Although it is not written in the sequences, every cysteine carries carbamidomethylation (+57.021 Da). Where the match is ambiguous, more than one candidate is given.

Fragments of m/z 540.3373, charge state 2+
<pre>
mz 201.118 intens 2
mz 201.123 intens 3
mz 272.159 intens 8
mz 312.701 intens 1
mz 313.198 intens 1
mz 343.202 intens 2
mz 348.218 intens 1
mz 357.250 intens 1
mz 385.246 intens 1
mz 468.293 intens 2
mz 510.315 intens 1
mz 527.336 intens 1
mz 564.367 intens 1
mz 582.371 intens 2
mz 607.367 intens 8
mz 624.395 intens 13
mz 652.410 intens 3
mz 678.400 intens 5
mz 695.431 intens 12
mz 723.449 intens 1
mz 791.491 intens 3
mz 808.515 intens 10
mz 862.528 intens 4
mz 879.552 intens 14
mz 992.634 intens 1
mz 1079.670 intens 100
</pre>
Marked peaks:
527.336	y4
624.395	y5
312.701	y5(2+)
695.431	y6
348.218	y6(2+)
879.552	y8
992.634	y9
201.123	b2
272.159	b3
385.246	b4
652.410	b7
808.515	b8
510.315	y4-NH3
607.367	y5-NH3
678.400	y6-NH3
862.528	y8-NH3
791.491	b8-NH3
357.250	a4
1079.670	precursor
Top candidate: SLAIAPVRPR (99%)
Formula: C48H86N16O12; Mass error: -1.0 ppm; Explained intensity: 94%; Backbone bonds with an ion: 8 of 9; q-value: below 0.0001; Source protein: histidine kinase (CCNA_00665, A0A0H3C5B0); Location: 120-129; Residues the ladder does not order: P9-R10

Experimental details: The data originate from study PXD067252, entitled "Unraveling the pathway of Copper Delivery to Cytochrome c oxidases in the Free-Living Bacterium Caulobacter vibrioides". The biological material was derived from Caulobacter vibrioides NA1000. Sample conditions: strain: NA1000; material: whole cells. The proteins had been digested by trypsin. The peptides were measured on timsTOF Pro.